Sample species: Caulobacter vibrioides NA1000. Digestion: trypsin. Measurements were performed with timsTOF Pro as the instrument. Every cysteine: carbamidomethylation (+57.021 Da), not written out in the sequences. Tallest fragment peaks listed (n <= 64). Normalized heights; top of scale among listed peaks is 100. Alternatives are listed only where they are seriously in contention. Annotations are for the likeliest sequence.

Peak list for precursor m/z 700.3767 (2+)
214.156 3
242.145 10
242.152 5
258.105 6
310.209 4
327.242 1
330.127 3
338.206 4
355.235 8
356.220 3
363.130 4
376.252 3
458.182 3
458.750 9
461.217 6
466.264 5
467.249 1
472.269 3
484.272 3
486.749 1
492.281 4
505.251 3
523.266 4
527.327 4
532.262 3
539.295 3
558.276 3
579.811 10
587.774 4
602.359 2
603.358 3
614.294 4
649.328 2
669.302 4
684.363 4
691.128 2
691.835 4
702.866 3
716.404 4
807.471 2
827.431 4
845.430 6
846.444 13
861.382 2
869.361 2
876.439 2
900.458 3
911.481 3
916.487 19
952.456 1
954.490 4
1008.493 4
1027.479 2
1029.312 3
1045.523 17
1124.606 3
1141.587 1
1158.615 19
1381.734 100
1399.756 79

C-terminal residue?
Arginine, written R.

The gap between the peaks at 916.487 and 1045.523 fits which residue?
The residue mass of glutamate (E) is 129.043, which matches the gap of 129.036.

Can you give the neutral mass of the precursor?
Neutral mass: 1398.739 Da; formula: (m/z − 1.00728) × 2.

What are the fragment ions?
[(602.359, "y5"), (716.404, "y6 +N"), (916.487, "y8 +AE"), (458.750, "y8++"), (1045.523, "y9 +E"), (523.266, "y9++"), (1158.615, "y10 +I"), (579.811, "y10++"), (242.152, "b2 +QL"), (355.235, "b3 +I"), (484.272, "b4 +E"), (684.363, "b6 +AE"), (911.481, "b8 +NI"), (827.431, "y7-H2O"), (1141.587, "y10-NH3"), (338.206, "b3-NH3"), (466.264, "b4-H2O"), (467.249, "b4-NH3"), (1008.493, "b9-H2O"), (214.156, "a2"), (327.242, "a3"), (1399.756, "prec"), (330.127, "int. EAE"), (356.220, "int. LIE")]

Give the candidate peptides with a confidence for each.
QLIEAENIDAKR (prob. 0.99)

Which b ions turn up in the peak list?
b2, b3, b4, b6 and b8.

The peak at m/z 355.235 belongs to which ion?
The ion b3 accounts for m/z 355.235: the first 3 residues (QLI), charge 1+.

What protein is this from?
DNA 3'-5' helicase (uvrD, A0A0H3C7U0), residues 159 to 170.